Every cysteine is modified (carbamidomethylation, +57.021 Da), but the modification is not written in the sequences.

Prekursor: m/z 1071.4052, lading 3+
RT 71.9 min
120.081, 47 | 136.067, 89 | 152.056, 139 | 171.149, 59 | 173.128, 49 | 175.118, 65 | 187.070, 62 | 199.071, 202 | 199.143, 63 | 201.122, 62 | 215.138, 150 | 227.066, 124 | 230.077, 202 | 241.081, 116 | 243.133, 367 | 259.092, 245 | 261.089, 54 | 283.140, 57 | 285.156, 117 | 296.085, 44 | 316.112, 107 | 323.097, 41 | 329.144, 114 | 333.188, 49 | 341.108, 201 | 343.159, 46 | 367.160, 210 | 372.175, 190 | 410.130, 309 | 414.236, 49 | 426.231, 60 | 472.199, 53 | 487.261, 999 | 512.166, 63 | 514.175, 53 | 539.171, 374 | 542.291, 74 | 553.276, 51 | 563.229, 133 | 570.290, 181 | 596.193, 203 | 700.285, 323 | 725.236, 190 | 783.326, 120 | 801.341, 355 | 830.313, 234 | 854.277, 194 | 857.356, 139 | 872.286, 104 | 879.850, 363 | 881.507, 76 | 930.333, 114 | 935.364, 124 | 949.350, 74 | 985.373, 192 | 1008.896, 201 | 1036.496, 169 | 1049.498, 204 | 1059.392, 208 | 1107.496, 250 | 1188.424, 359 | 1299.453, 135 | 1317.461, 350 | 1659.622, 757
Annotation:
y4: 563.229
y5: 700.285
y7: 930.333
y8: 1059.392
y9: 1188.424
y10: 1317.461
y14: 1659.622
y14^2+: 830.313
y15^2+: 879.850
y17^2+: 1008.896
y10-18: 1299.453
y16-18^2+: 935.364
b2-18: 227.066
b3-18: 341.108
b8-98: 872.286
b9-98: 985.373
int(GGD): 230.077
int(EGE): 316.112
int(VGGD): 329.144
int(EVGG): 343.159
int(EEI): 372.175
immonium F: 120.081
Possible peptides:
  EDNS(ph)EGEEILEEVGGDLEEEDDHHMEF | fairly confident, 90%
Modified residues: phosphorylation on S4
Monoisotopic mass: 3211.1973 Da
Explained intensity: 42%
Bond coverage: 9 of 26
Organism: Homo sapiens
Termini: one end was not made by the enzyme
Order not fixed by the main ion series: E1-L10, G14-L17, H24-F27

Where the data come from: The sample was prepared from Homo sapiens. The sample: material: cancer cell line. The protease here was trypsin. Instrument = Q Exactive Plus.